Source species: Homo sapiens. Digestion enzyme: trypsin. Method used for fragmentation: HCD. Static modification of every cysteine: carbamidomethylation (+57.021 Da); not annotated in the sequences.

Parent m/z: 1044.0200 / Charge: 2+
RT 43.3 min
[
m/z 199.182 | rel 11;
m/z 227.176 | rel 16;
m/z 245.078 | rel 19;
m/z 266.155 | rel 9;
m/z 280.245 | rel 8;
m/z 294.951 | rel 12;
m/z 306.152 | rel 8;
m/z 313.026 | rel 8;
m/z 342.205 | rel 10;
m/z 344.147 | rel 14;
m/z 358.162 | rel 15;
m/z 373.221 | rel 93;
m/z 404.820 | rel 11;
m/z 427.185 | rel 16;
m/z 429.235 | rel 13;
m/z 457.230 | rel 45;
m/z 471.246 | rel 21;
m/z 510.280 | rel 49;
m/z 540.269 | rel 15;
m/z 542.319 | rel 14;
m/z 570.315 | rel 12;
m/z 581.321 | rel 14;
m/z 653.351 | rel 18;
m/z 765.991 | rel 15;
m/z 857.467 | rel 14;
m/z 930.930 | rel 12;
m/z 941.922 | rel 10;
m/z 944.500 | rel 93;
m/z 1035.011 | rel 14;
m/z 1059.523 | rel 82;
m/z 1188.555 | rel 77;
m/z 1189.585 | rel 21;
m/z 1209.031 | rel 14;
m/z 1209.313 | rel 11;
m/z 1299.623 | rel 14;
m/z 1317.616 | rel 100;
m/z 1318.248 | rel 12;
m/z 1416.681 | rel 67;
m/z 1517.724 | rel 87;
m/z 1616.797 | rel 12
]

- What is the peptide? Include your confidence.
  1) ILDEVTVEEDSYLAHPTR (99%)

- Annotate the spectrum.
  a2 199.182, b2 227.176, internal DE 245.078, b3 342.205, internal DEV 344.147, internal LDE 358.162, y3 373.221, internal EVTV 429.235, internal LDEV 457.230, b4 471.246, y4 510.280, a5 542.319, b5 570.315, y5 581.321, b6-18 653.351, y7 857.467, y16^2 930.930, y8 944.500, precursor-18^2 1035.011, y9 1059.523, y10 1188.555, y11 1317.616, y12 1416.681, y13 1517.724, y14 1616.797

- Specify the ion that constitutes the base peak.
  mz=1317.616; ion=y11; description=the last 11 residues (EEDSYLAHPTR), charge 1+